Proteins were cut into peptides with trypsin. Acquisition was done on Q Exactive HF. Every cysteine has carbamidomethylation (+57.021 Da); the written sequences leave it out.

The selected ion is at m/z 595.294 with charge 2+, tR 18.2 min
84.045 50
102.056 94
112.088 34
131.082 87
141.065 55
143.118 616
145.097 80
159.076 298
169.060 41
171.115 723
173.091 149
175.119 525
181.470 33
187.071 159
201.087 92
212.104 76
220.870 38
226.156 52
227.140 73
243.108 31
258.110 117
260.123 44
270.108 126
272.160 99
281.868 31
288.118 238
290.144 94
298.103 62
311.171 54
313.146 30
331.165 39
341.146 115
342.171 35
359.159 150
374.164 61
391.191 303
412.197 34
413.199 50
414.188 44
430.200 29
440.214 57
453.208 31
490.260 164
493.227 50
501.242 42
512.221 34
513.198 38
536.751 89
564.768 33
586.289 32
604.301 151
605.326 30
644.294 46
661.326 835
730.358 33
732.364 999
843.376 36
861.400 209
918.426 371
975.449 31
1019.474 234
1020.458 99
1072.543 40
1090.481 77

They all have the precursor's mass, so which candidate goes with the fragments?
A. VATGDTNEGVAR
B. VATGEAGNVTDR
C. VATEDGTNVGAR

B, sequence VATGEAGNVTDR. Looking at matched b and y ions, we get 6 for A, 14 for B and 5 for C.

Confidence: confident, 99%
Annotated peaks: 84.045 (imm E-H2O); 102.056 (imm E); 112.088 (imm R-NH3); 131.082 (internal TG-CO); 141.065 (internal TG-H2O); 143.118 (a2); 145.097 (internal AT-CO); 159.076 (internal TG); 169.060 (internal GE-H2O); 171.115 (b2); 173.091 (internal AT); 175.119 (y1); 187.071 (internal GE); 201.087 (internal EA); 243.108 (internal AGN); 258.110 (internal GEA); 270.108 (internal TGE-H2O); 272.160 (b3); 288.118 (internal TGE); 290.144 (y2); 311.171 (b4-H2O); 331.165 (y6^2); 359.159 (internal ATGE); 374.164 (y3-NH3); 391.191 (y3); 440.214 (b5-H2O); 490.260 (y4); 501.242 (y10-H2O^2); 536.751 (y11-H2O^2); 586.289 (b7); 604.301 (y5); 644.294 (y6-NH3); 661.326 (y6); 732.364 (y7); 861.400 (y8); 918.426 (y9); 1019.474 (y10)